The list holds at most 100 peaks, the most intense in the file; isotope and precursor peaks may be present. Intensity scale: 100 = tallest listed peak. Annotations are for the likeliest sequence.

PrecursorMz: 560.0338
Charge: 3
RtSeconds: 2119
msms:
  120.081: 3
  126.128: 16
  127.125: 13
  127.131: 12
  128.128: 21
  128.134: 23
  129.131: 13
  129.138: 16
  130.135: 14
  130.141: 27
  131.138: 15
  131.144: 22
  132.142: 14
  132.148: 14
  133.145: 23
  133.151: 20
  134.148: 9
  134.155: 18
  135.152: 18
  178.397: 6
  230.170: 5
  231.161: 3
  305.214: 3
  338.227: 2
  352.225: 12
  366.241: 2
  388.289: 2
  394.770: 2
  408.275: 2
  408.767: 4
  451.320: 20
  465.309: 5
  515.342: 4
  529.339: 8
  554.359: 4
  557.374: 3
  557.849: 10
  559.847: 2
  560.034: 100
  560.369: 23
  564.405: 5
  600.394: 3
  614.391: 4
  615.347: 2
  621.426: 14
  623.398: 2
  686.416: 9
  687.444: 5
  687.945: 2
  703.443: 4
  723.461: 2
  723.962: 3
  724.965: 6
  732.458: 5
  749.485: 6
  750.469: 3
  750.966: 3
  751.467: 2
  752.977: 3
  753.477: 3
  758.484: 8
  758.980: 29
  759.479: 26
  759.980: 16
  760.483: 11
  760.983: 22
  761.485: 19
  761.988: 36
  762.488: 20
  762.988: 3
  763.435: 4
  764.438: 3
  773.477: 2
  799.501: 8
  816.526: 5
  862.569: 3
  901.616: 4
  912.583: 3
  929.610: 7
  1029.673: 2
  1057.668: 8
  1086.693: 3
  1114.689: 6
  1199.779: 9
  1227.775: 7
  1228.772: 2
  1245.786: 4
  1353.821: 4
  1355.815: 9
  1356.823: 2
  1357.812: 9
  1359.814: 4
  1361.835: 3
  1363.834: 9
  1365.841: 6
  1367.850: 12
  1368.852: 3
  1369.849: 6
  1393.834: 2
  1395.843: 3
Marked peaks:
451.320	y1
564.405	y2
621.426	y3
749.485	y4
862.569	y5
231.161	b1^2
703.443	b3
352.225	b3^2
816.526	b4
408.767	b4^2
929.610	b5
465.309	b5^2
1057.668	b6
529.339	b6^2
1114.689	b7
557.849	b7^2
1227.775	b8
614.391	b8^2
732.458	y4-NH3
1086.693	y7-H2O
1199.779	y8-H2O
600.394	y8-H2O^2
557.374	b2-NH3
686.416	b3-NH3
799.501	b4-NH3
912.583	b5-NH3
901.616	a5
1029.673	a6
554.359	parent-NH3^3
560.034	parent^3
305.214	tag ion
126.128	tag reporter
127.125	tag reporter
127.131	tag reporter
128.128	tag reporter
128.134	tag reporter
129.131	tag reporter
129.138	tag reporter
130.135	tag reporter
130.141	tag reporter
131.138	tag reporter
131.144	tag reporter
132.142	tag reporter
132.148	tag reporter
133.145	tag reporter
133.151	tag reporter
134.148	tag reporter
134.155	tag reporter
135.152	tag reporter
560.369	parent^3 iso1
1228.772	b8 iso1
Proposed sequence: [TMTpro]-RIEIIQGLK[TMTpro]
Confidence: secure, 99%
Modified residues: a TMTpro tag on the N-terminus and a TMTpro tag on K9
Molecular formula: C64[13C]14H138N16[15N]4O19
Error: -0.1 ppm
Explained intensity: 65%
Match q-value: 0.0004
Residues the ladder does not order: I2-E3

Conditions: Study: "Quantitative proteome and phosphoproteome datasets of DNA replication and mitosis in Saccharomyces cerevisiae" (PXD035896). Taxonomy: Saccharomyces cerevisiae. Cells harvested by centrifugation, rinsed with 20% TCA, digested, TMT-labelled and multiplexed; proteome and phosphopeptide-enriched fractions analysed on Orbitrap Fusion Lumos and Orbitrap Eclipse. Conditions of this sample: strain: W303; material: cells; genotype: wild type; medium: YEPD (yeast extract, peptone, glucose); method: TMT isobaric labelling. Proteolysis: trypsin. Fragmented by HCD.